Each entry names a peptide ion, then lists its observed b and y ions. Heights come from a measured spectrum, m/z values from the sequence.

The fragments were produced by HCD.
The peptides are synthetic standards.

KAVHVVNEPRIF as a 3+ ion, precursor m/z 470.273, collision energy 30
166.086 10 y1
200.139 1 b2
218.637 14 b4^2
266.666 7 y4^2
268.171 21 b5^2
279.170 1 y2
299.208 3 b3
317.705 14 b6^2
374.727 10 b7^2
388.208 2 y6^2
435.271 2 y3
436.267 75 b4
437.743 1 y7^2
439.248 7 b8^2
532.324 100 y4
535.335 36 b5
555.806 12 y9^2
565.825 3 b10^2
605.341 5 y10^2
622.367 1 b11^2
634.404 4 b6
640.859 16 y11^2
661.367 18 y5
748.446 4 b7
775.410 95 y6
874.478 38 y7
877.489 2 b8
973.547 7 y8
974.542 3 b9

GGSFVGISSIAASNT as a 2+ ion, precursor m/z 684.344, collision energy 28
120.066 64 y1
202.082 65 b3
234.108 59 y2
349.151 79 b4
392.178 36 y4
448.219 100 b5
463.215 51 y5
505.241 43 b6
576.299 20 y6
618.325 63 b7
663.331 12 y7
705.357 16 b8
750.363 52 y8
863.447 7 y9
905.473 12 b10
920.468 36 y10
976.510 18 b11
1019.537 18 y11
1047.547 11 b12
1134.579 10 b13

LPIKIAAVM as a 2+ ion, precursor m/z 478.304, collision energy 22
150.058 65 y1
211.144 9 b2
249.127 15 y2
320.164 3 y3
324.228 2 b3
354.244 5 b7^2
373.236 2 y7^2
391.201 2 y4
403.779 36 b8^2
421.762 100 y8^2
452.323 2 b4
504.285 1 y5
565.407 3 b5
632.380 7 y6
636.444 7 b6
707.481 39 b7
745.464 20 y7
806.550 86 b8
842.517 15 y8

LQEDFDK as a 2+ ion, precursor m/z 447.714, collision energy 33
147.113 66 y1
242.150 37 b2
262.140 60 y2
409.208 63 y3
524.235 44 y4
653.278 100 y5

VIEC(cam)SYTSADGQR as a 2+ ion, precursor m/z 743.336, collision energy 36
175.119 18 y1
213.160 43 b2
303.178 2 y2
342.202 8 b3
360.199 100 y3
475.226 10 y4
546.263 14 y5
633.295 33 y6
734.343 55 y7
897.406 32 y8
984.438 52 y9
1126.472 4 b10
1144.469 44 y10
1273.511 49 y11
1386.595 4 y12

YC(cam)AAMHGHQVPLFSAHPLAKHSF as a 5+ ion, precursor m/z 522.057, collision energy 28
166.086 4 y1
253.118 10 y2
324.101 17 b2
352.809 28 b9^3
385.832 12 b10^3
390.177 20 y3
395.138 5 b3
400.227 21 y7^2
414.552 1 y11^3
418.183 2 b11^3
464.681 31 b8^2
466.175 7 b4
468.756 7 y8^2
484.598 32 y13^3
504.275 4 y9^2
518.272 6 y4
528.711 100 b9^2
547.791 22 y10^2
578.245 46 b10^2
589.309 7 y5
621.325 60 y11^2
626.771 4 b11^2
677.867 20 y12^2
683.313 5 b12^2
702.393 4 y6
726.393 56 y13^2
738.046 1 y20^3
775.928 1 y14^2
791.296 2 b7
799.446 32 y7
928.355 11 b8
936.505 4 y8
1007.542 2 y9
1056.414 2 b9
1094.574 3 y10
1155.482 2 b10
1241.643 2 y11

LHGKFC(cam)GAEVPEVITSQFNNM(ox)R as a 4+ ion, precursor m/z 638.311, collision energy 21
175.119 3 y1
251.150 5 b2
275.624 1 y4^2
322.154 4 y2
349.158 7 y5^2
399.534 1 b11^3
413.187 7 y6^2
436.197 9 y3
442.548 4 b12^3
456.703 11 y7^2
475.571 12 b13^3
500.737 2 b9^2
507.227 25 y8^2
513.266 17 b14^3
546.948 40 b15^3
550.240 33 y4
563.769 10 y9^2
575.959 1 b16^3
598.798 2 b11^2
613.303 4 y10^2
618.645 2 b17^3
663.319 54 b12^2
667.668 3 b18^3
697.309 45 y5
712.853 100 b13^2
726.351 1 y12^2
769.395 36 b14^2
792.709 1 b21^3
819.919 9 b15^2
825.367 18 y6
863.435 3 b16^2
871.424 1 b8
912.399 22 y7
927.464 6 b17^2
1013.447 20 y8
1099.535 5 b10
1126.531 3 y9

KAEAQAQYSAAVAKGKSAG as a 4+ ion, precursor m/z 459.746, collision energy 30
147.076 32 y2
183.111 5 y6^3
200.139 16 b2
234.108 5 y3
264.642 24 b5^2
300.161 18 b6^2
309.682 9 y7^2
329.182 23 b3
359.216 13 y8^2
362.203 3 y4
370.536 7 y12^3
394.735 30 y9^2
400.219 48 b4
413.223 9 y13^3
419.225 24 y5
430.253 43 y10^2
473.769 93 y11^2
528.278 57 b5
547.320 20 y6
555.301 100 y12^2
599.315 41 b6
618.357 54 y7
654.849 7 y14^2
717.425 35 y8
727.373 16 b7
788.462 22 y9
859.500 16 y10
946.532 14 y11

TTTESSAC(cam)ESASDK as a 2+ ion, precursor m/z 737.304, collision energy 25
147.113 4 y1
203.103 40 b2
262.140 7 y2
304.150 4 b3
349.172 16 y3
420.209 10 y4
433.193 18 b4
507.241 17 y5
520.225 10 b5
521.211 5 y10^2
585.733 4 y11^2
607.257 3 b6
636.256 79 y12^2
678.294 6 b7
686.780 11 y13^2
796.314 40 y7
838.325 1 b8
867.351 42 y8
954.383 62 y9
967.367 4 b9
1041.415 100 y10
1054.399 3 b10
1125.436 3 b11
1170.458 33 y11
1212.469 1 b12
1271.506 52 y12
1327.495 2 b13

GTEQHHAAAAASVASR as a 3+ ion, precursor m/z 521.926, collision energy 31
159.076 35 b2
331.185 17 y7^2
333.188 42 y3
381.170 21 b7^2
416.688 72 b8^2
432.257 38 y4
452.207 67 b9^2
487.726 100 b10^2
506.270 25 y11^2
519.289 83 y5
523.244 48 b11^2
566.760 20 b12^2
590.326 76 y6
661.363 39 y7
690.295 26 b6
732.400 51 y8
803.437 26 y9